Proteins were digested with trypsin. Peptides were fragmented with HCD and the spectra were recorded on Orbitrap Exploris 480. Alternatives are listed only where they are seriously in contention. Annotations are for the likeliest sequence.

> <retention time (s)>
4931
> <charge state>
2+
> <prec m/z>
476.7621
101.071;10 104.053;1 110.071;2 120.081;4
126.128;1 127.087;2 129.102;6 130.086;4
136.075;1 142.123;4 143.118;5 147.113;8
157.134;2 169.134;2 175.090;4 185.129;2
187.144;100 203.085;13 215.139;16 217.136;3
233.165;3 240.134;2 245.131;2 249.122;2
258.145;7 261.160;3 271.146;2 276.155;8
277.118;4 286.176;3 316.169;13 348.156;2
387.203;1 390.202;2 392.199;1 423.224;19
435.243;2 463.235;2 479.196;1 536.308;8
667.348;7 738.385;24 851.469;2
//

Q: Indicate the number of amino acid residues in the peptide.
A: 8 residues.

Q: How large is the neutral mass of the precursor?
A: 951.510 Da, found by subtracting 1.00728 from the m/z and multiplying the difference by 2.

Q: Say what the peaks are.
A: y1 +K (147.11), y2 +E (276.16), y3 +F (423.22), y4 +I (536.31), y5 +M (667.35), y6 +A (738.39), y7 +L (851.47), b2 +TL (215.14), b3 +A (286.18), y1-H2O (129.10), y1-NH3 (130.09), y2-H2O (258.15), a2 (187.14), internal LA-CO (157.13), internal AM-CO (175.09), internal LA (185.13), internal AM (203.09), internal MI-CO (217.14), internal IF-CO (233.17), internal MI (245.13), internal FE-CO (249.12), internal IF (261.16), internal FE (277.12), internal LAM (316.17), internal IFE (390.20), internal MIF (392.20), internal AMIF (463.24), M immonium (104.05), F immonium (120.08)

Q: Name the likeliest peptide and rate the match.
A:
  TLAMIFEK (99%)

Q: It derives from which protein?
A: Ornithine carbamoyltransferase (argF, Q1LJA1), residues 47 to 54.

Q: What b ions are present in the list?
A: b2 and b3.

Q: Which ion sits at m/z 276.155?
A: m/z 276.155 corresponds to y2, i.e. the last 2 residues (EK), charge 1+.